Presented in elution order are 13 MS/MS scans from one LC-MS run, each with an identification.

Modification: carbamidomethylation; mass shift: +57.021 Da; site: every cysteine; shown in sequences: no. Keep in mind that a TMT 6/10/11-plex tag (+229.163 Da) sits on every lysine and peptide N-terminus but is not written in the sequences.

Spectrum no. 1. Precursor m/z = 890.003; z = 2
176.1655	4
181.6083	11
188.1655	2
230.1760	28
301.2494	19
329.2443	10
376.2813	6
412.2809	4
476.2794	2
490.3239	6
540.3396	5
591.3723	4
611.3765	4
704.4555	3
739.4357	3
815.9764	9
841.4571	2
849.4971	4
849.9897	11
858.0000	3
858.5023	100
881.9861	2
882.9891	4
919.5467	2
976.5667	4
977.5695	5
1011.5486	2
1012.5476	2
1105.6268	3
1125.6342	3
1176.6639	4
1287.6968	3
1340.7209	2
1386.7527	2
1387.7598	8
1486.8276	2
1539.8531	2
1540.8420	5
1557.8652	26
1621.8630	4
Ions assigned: 301.2494 a1, 329.2443 b1, 376.2813 y1, 412.2809 b2-CH4SO, 476.2794 b2, 490.3239 y2, 540.3396 b3-CH4SO, 591.3723 y3, 611.3765 b4-CH4SO, 704.4555 y4, 739.4357 b5-CH4SO, 858.0000 precursor-CH4SO(2+), 919.5467 y6, 976.5667 y7, 1011.5486 b8-CH4SO, 1012.5476 b8-CH4SO M+1
Likeliest peptide: VM(+15.99)QAQGSQLTNK - 0.99
Modified residues: oxidation on M2
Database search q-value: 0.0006
From protein: Serine hydroxymethyltransferase (glyA, Q8XA55)
Residues: 43-54

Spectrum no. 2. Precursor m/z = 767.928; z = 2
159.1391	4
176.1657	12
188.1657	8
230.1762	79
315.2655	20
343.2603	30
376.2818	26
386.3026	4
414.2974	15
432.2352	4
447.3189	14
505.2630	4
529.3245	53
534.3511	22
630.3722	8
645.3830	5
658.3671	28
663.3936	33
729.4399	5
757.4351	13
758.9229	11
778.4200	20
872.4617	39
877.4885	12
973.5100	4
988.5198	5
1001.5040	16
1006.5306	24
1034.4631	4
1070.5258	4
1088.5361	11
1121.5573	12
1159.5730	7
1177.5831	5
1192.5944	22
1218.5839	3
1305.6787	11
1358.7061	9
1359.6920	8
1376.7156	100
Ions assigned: 315.2655 a1, 343.2603 b1, 376.2818 y1, 386.3026 a2, 414.2974 b2, 447.3189 y2, 529.3245 b3, 534.3511 y3, 630.3722 a4, 645.3830 y4-H2O, 658.3671 b4, 663.3936 y4, 729.4399 a5, 757.4351 b5, 758.9229 precursor-H2O(2+), 778.4200 y5, 872.4617 b6, 877.4885 y6, 973.5100 a7, 988.5198 y7-H2O, 1001.5040 b7, 1006.5306 y7, 1070.5258 b8-H2O, 1088.5361 b8, 1121.5573 y8, 1159.5730 b9, 1192.5944 y9
Likeliest peptide: LADEVDESAK - 0.99
Modified residues: only the fixed ones
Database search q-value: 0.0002
From protein: Chaperone protein HtpG (htpG, P0A6Z5)
Residues: 493-502

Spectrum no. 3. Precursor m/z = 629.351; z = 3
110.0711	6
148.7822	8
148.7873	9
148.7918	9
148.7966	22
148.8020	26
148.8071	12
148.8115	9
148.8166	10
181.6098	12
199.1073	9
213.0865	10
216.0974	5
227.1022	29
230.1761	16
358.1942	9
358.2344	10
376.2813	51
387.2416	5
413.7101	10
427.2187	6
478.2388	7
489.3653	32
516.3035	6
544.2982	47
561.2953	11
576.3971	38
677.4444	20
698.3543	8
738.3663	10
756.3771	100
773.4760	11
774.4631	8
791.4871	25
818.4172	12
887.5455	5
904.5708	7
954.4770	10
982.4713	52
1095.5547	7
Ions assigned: 199.1073 internal EP-CO, 213.0865 internal PD, 216.0974 internal NT, 227.1022 internal EP, 358.2344 b1, 376.2813 y1, 387.2416 y5-H2O(2+), 489.3653 y2, 516.3035 a3, 544.2982 b3, 576.3971 y3, 677.4444 y4, 738.3663 b5-H2O, 756.3771 b5, 773.4760 y5-H2O, 774.4631 y5-NH3, 791.4871 y5, 887.5455 y6-NH3, 904.5708 y6, 954.4770 a7, 982.4713 b7, 1095.5547 b8
Likeliest peptide: QGEPDPELNTSLK - 0.99
Modified residues: only the fixed ones
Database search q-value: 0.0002
From protein: Probable transcriptional regulatory protein YeeN (yeeN, Q8X8V5)
Residues: 36-48

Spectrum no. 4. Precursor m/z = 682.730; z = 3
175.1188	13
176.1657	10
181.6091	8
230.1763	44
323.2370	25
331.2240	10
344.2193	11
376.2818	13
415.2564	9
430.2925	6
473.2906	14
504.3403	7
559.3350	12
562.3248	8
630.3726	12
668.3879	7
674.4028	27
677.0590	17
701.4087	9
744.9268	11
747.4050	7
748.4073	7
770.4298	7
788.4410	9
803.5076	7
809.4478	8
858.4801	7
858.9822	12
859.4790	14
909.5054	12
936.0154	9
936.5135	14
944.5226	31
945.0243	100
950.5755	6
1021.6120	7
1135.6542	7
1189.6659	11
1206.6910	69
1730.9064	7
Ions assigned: 175.1188 y1, 323.2370 y3(2+), 331.2240 b1, 430.2925 b2, 473.2906 y6(2+), 559.3350 b3, 630.3726 b4, 677.0590 precursor-NH3(3+), 701.4087 b5, 770.4298 b6-H2O, 788.4410 b6, 858.4801 y14(2+), 858.9822 y14(2+) M+1, 859.4790 b7
Likeliest peptide: TVEAASALEQGDLKR - 0.99
Modified residues: only the fixed ones
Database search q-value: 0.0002
From protein: Galactokinase (galK, P0A6T4)
Residues: 275-289

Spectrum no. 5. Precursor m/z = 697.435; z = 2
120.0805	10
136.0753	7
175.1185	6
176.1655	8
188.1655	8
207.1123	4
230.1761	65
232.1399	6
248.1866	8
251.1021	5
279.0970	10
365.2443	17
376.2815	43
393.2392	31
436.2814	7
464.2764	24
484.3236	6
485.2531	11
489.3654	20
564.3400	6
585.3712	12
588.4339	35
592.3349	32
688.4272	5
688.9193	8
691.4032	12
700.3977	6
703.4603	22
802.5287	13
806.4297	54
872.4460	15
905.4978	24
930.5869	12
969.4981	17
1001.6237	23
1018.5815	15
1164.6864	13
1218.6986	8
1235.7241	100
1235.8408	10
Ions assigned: 136.0753 imm(Y), 365.2443 a1, 376.2815 y1, 393.2392 b1, 436.2814 a2, 464.2764 b2, 489.3654 y2, 564.3400 a3, 588.4339 y3, 592.3349 b3, 688.4272 precursor-H2O(2+), 688.9193 precursor-NH3(2+), 691.4032 b4, 703.4603 y4, 802.5287 y5, 806.4297 b5, 905.4978 b6, 930.5869 y6, 1001.6237 y7, 1018.5815 b7
Likeliest peptide: YAQVDVIK - 0.99
Modified residues: only the fixed ones
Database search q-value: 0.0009
From protein: Polyribonucleotide nucleotidyltransferase (pnp, Q8X9M3)
Residues: 267-274

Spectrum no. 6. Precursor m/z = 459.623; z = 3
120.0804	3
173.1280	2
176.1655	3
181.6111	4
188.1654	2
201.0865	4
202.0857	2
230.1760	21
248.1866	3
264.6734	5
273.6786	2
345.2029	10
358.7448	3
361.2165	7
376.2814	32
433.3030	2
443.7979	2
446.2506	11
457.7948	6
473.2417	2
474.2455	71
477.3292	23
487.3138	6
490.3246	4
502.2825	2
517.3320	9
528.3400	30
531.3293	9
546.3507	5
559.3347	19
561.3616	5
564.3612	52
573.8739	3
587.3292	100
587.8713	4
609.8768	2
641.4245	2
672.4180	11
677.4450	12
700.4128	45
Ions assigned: 273.6786 y3-H2O(2+), 345.2029 b1, 376.2814 y1, 443.7979 y6-NH3(2+), 446.2506 a2, 474.2455 b2, 477.3292 y2, 546.3507 y3-H2O, 559.3347 a3, 564.3612 y3, 587.3292 b3, 672.4180 a4, 677.4450 y4, 700.4128 b4
Likeliest peptide: DELIISTK - 0.99
Modified residues: only the fixed ones
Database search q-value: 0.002
From protein: L-glyceraldehyde 3-phosphate reductase (gpr, Q8X529)
Residues: 90-97

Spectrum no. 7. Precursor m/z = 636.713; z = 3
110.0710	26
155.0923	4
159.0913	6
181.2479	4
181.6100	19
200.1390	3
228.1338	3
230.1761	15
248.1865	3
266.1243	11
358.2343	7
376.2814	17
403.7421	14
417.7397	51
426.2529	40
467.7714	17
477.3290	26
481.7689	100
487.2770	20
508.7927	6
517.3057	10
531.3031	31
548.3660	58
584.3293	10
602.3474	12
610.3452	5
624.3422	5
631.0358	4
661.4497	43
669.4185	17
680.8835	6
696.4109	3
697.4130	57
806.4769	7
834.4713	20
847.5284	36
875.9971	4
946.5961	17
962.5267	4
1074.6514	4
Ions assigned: 110.0710 imm(H), 159.0913 imm(W), 200.1390 internal QV-CO, 228.1338 internal QV, 266.1243 internal HQ, 358.2343 b1, 376.2814 y1, 417.7397 b5(2+), 477.3290 y2, 481.7689 b6(2+), 487.2770 b2, 531.3031 b7(2+), 548.3660 y3, 584.3293 b3, 624.3422 b8(2+), 631.0358 precursor-NH3(3+), 661.4497 y4, 669.4185 a4, 680.8835 b9(2+), 697.4130 b4, 806.4769 a5, 834.4713 b5, 847.5284 y5, 946.5961 y6, 962.5267 b6, 1074.6514 y7
Likeliest peptide: QEPLHQVWLATK - 0.99
Modified residues: only the fixed ones
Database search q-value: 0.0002
From protein: Iron-sulfur cluster assembly protein CyaY (cyaY, Q8XAP0)
Residues: 54-65

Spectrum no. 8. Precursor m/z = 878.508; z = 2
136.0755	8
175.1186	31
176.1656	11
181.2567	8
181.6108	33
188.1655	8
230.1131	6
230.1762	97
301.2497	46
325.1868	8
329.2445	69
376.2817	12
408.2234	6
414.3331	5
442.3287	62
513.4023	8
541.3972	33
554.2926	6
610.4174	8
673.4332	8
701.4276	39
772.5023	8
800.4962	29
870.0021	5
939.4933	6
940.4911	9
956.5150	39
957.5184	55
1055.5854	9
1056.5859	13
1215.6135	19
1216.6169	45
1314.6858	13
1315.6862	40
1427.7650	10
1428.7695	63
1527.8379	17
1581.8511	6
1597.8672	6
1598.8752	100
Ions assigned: 175.1186 y1, 230.1131 internal TQ, 301.2497 a1, 325.1868 internal PVGA, 329.2445 b1, 414.3331 a2, 442.3287 b2, 513.4023 a3, 541.3972 b3, 554.2926 internal PVGATQ, 701.4276 b4, 772.5023 a5, 800.4962 b5, 870.0021 precursor-NH3(2+), 939.4933 y9-NH3, 956.5150 y9, 1055.5854 y10, 1215.6135 y11, 1314.6858 y12, 1427.7650 y13
Likeliest peptide: VLVCVPVGATQVER - 0.90
Modified residues: only the fixed ones
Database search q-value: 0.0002
From protein: Cell shape-determining protein MreB (mreB, P0A9X4)
Residues: 110-123

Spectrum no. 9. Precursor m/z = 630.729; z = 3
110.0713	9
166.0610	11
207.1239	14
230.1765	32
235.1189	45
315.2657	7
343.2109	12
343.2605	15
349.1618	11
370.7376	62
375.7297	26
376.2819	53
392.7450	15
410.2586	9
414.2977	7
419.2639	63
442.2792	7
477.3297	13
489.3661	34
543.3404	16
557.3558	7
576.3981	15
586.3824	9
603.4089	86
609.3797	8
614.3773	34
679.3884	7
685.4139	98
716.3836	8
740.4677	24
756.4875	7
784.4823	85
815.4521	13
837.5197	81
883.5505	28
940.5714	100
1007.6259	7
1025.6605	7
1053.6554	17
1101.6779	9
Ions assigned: 110.0713 imm(H), 207.1239 internal PH-CO, 235.1189 internal PH, 315.2657 a1, 343.2605 b1, 349.1618 internal PHN, 370.7376 y4(2+), 376.2819 y1, 414.2977 b2, 419.2639 y5(2+), 489.3661 y2, 543.3404 b3, 586.3824 y3-NH3, 603.4089 y3, 614.3773 b4, 685.4139 b5, 740.4677 y4, 756.4875 a6, 784.4823 b6, 837.5197 y5, 883.5505 b7, 940.5714 b8, 1007.6259 y7, 1025.6605 a9, 1053.6554 b9
Likeliest peptide: IAEAAVVGIPHNIK - 0.99
Modified residues: only the fixed ones
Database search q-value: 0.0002
From protein: Acetyl-coenzyme A synthetase (acs, Q8X5T5)
Residues: 542-555

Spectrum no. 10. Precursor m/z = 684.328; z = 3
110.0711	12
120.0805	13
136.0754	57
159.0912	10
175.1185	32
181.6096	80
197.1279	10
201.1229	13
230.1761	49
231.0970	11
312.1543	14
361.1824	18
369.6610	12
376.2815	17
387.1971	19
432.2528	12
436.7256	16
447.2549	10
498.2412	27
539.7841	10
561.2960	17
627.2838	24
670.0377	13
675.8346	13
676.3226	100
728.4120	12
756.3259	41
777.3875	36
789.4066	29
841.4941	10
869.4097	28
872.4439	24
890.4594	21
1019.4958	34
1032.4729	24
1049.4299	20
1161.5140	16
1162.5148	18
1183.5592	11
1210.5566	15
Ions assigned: 110.0711 imm(H), 136.0754 imm(Y), 175.1185 y1, 231.0970 internal TE, 361.1824 y3, 369.6610 y6-H2O(2+), 498.2412 y4, 627.2838 y5, 676.3226 b4, 756.3259 y6, 789.4066 b5, 869.4097 y7, 872.4439 b6-H2O, 1019.4958 b7, 1032.4729 y8, 1161.5140 y9, 1162.5148 y9 M+1
Likeliest peptide: MAEDLTEYLEEHGER - 0.99
Modified residues: only the fixed ones
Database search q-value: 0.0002
From protein: UvrABC system protein B (uvrB, P0A8F9)
Residues: 458-472

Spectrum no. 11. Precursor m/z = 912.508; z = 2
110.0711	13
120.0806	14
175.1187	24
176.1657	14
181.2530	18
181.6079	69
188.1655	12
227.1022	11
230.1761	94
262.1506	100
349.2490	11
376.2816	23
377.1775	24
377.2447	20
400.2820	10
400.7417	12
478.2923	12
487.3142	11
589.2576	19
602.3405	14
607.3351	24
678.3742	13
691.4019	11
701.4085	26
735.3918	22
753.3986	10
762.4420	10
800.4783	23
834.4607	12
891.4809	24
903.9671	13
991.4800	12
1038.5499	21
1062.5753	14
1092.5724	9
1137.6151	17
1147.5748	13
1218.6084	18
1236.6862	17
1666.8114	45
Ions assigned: 120.0806 imm(F), 376.2816 y1, 400.2820 b2, 487.3142 b3, 691.4019 b5, 762.4420 b6, 1062.5753 y7
Likeliest peptide: GLSFGAPTEMEVK - 0.90
Modified residues: only the fixed ones
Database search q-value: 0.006
From protein: Glutamate-1-semialdehyde 2,1-aminomutase (hemL, Q8X4V5)
Residues: 82-94

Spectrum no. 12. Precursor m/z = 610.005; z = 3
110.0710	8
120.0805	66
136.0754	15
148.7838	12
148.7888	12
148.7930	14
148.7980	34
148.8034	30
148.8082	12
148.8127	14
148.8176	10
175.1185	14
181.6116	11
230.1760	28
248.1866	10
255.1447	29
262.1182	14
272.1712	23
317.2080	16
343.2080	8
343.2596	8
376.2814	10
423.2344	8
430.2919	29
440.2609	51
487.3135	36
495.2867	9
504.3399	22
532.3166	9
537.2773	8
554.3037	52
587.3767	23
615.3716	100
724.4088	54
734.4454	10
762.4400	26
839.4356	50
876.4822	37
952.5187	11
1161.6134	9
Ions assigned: 120.0805 imm(F), 175.1185 y1, 255.1447 y2-NH3, 262.1182 internal FN, 272.1712 y2, 343.2080 y3, 423.2344 y4-NH3, 440.2609 y4, 537.2773 y5-NH3, 554.3037 y5, 615.3716 b4, 724.4088 y7, 762.4400 b5, 839.4356 y8, 876.4822 b6, 952.5187 y9, 1161.6134 b9
Likeliest peptide: SLGQFNLDGINPAPR - 0.99
Modified residues: only the fixed ones
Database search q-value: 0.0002
From protein: Chaperone protein DnaK (dnaK, P0A6Z0)
Residues: 453-467

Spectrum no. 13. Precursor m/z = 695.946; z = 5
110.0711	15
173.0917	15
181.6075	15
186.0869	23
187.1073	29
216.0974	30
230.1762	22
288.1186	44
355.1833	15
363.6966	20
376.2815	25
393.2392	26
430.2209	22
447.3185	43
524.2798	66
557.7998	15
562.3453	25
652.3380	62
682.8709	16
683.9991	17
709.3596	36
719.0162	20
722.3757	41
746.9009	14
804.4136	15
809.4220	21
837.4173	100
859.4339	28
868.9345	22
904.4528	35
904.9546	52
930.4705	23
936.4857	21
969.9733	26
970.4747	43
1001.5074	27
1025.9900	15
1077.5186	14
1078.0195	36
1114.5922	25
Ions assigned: 110.0711 imm(H), 173.0917 internal TA, 186.0869 internal QG, 187.1073 internal VS, 216.0974 internal SQ, 288.1186 internal TAD, 376.2815 y1, 393.2392 b1, 430.2209 y5(2+), 447.3185 y2, 524.2798 b2, 557.7998 y8(2+), 562.3453 y3, 652.3380 b3, 682.8709 y10(2+), 709.3596 b4, 722.3757 y4, 746.9009 y11(2+), 804.4136 y12(2+), 809.4220 a5, 837.4173 b5, 859.4339 y5, 868.9345 y13(2+), 904.4528 y14(2+), 904.9546 y14(2+) M+1, 930.4705 y6, 936.4857 b6, 969.9733 y15(2+), 970.4747 y15(2+) M+1, 1001.5074 y7, 1077.5186 y17(2+), 1114.5922 y8
Likeliest peptide: YMQGQVTADVSQMAEDQHLLAAHCDAK - 0.99
Modified residues: only the fixed ones
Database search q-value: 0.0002
From protein: tRNA-modifying protein YgfZ (ygfZ, P0ADE8)
Residues: 40-66

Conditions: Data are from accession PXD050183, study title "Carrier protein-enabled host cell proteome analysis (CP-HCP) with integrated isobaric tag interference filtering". The sample was prepared from Escherichia coli. Recorded for this sample: strain: DH5-alpha; material: cell lysate digest; medium: LB broth. The proteins underwent trypsin digestion. Acquired on Orbitrap Fusion with HCD.